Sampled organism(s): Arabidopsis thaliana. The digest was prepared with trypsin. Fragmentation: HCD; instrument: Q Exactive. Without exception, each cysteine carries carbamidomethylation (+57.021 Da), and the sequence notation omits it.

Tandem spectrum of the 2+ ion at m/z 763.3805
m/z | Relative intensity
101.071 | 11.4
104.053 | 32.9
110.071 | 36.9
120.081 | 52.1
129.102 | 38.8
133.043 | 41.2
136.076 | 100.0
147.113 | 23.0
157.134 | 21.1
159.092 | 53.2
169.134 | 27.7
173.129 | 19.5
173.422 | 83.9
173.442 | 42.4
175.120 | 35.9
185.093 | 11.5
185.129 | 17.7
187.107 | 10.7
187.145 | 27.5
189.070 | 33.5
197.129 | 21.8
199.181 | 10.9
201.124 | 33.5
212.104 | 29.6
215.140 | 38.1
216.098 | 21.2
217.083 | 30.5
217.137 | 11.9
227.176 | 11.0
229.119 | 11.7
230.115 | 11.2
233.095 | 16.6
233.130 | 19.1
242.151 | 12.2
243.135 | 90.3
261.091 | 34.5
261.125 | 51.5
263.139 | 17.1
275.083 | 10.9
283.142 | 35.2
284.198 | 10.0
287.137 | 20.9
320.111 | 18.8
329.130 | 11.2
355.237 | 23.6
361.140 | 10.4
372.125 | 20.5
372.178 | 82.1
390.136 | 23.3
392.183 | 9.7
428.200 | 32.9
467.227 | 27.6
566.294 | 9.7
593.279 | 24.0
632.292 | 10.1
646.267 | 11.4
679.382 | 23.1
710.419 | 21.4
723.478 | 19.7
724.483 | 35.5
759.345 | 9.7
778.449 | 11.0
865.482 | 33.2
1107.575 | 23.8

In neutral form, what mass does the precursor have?
It is 1524.746 Da, since (m/z − 1.00728) × 2 gives that value.

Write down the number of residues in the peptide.
Residue count: 13.

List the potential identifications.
{"MGMVNQSVLVYER": "near certain, 99%"}

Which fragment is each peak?
136.076  imm. Y
175.120  y1+
189.070  b2+
865.482  y7+
104.053  imm. M
467.227  y3+
1107.575  y9+
679.382  y5+
287.137  y2-NH3+
320.111  b3+
101.071  imm. Q
778.449  y6+
566.294  y4+
392.183  int. VYE

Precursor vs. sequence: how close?
The computed m/z is 763.3787; the error is therefore +2.3 ppm.

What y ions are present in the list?
y1, y3, y4, y5, y6, y7 and y9.